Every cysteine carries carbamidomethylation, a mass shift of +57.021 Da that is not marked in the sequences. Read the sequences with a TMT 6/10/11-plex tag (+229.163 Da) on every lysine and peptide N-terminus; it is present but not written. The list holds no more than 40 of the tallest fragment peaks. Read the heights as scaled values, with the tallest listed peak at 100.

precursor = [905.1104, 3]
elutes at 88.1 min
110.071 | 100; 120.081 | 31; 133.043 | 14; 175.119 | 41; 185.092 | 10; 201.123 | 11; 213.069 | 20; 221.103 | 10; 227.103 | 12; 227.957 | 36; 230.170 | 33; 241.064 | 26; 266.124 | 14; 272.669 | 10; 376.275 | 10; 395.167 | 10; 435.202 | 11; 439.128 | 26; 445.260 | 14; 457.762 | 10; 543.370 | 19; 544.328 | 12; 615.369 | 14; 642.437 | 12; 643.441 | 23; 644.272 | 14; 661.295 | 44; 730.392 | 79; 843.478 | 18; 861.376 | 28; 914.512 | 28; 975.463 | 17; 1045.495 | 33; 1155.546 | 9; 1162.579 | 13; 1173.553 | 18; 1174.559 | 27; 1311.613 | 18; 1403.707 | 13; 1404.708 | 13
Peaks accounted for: 110.07: H immonium | 730.39: b5 | 661.30: y5 | 175.12: y1 | 1045.50: y9 | 230.17: cleaved tag | 861.38: y7 | 914.51: b7 | 843.48: b6 | 1173.55: y10 | 644.27: y5-NH3 | 445.26: b2 | 266.12: HQ internal | 133.04: C(cam) immonium | 615.37: b4 | 1404.71: b11 isotope | 1403.71: b11 | 227.10: EP internal | 544.33: b3 | 435.20: y3 | 201.12: TV internal | 395.17: EHQ internal | 1155.55: y10-H2O
Candidates, best first:
1. NTVADLACSLEHQALAEPEMER (confident)
Mods: only the fixed ones
Elemental formula: C110[13C]4H186N31[15N]O40S2
Share of listed intensity explained: 65%
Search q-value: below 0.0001
From protein: CAP, isoform R (CAP, Q966V0)
Organism: Drosophila melanogaster
Measured neutral mass: 2712.309 Da

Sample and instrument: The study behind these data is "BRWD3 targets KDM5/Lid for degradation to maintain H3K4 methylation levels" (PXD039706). Sample source (organism): Drosophila melanogaster. Sample conditions: material: embryos; time: 18-24 h after egg laying; extract: anti-HA immunoprecipitation; mixed conditions: BRWD3-HA IP and Oregon-R control IP, 3 replicates each. Digestion enzyme: trypsin. The instrument was Orbitrap Fusion, and the fragmentation method was HCD.